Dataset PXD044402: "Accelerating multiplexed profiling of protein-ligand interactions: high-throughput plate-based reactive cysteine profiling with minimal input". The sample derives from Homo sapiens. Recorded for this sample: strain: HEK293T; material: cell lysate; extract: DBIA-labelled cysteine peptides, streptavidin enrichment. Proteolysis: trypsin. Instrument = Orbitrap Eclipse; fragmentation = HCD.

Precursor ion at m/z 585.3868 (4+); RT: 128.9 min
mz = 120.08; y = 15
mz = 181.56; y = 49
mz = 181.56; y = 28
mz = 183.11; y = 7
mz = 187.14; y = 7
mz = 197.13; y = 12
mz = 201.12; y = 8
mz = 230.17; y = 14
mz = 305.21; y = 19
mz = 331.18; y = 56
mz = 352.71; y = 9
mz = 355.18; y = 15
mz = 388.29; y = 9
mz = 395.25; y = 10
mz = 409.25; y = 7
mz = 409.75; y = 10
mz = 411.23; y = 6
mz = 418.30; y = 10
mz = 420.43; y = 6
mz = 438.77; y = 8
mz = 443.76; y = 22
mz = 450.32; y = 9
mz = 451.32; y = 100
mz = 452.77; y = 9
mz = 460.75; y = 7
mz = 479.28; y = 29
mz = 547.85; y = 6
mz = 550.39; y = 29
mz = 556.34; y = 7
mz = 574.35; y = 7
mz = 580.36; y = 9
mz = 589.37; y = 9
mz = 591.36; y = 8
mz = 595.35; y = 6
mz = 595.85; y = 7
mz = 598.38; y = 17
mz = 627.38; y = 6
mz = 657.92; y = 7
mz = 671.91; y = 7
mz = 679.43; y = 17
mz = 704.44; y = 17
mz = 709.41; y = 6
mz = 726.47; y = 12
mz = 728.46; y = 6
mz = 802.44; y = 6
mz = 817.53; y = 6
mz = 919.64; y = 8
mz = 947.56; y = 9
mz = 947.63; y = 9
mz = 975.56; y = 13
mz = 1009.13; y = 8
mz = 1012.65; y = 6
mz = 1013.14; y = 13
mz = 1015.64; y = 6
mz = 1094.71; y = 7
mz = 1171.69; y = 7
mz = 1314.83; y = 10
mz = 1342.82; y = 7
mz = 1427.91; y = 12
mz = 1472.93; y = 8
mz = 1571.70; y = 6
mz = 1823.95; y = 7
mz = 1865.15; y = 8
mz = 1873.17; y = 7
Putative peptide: [TMTpro]-RFLLLFTFLK[TMTpro]K[TMTpro] (0.99)
Monoisotopic mass: 2337.5122 Da
Share of listed intensity explained: 30%
Bond coverage: 6 of 10
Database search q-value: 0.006
From protein: ATP-dependent RNA helicase DDX18 (DDX18, Q9NVP1)
Position in protein: 412-422
Organism: Homo sapiens
Neutral mass: 2337.518 Da
Order not fixed by the main ion series: R1-L5
Explained peaks:
y1: 451.32
whole tag: 305.21
b7²⁺: 598.38
b3-NH3: 704.44
immonium F: 120.08
a8: 1314.83
b7-H2O²⁺: 589.37
b5: 947.63
b2-NH3: 591.36
a5: 919.64
b6: 1094.71
b8²⁺: 671.91
b8: 1342.82
b6²⁺: 547.85
b9²⁺: 728.46
b4-NH3: 817.53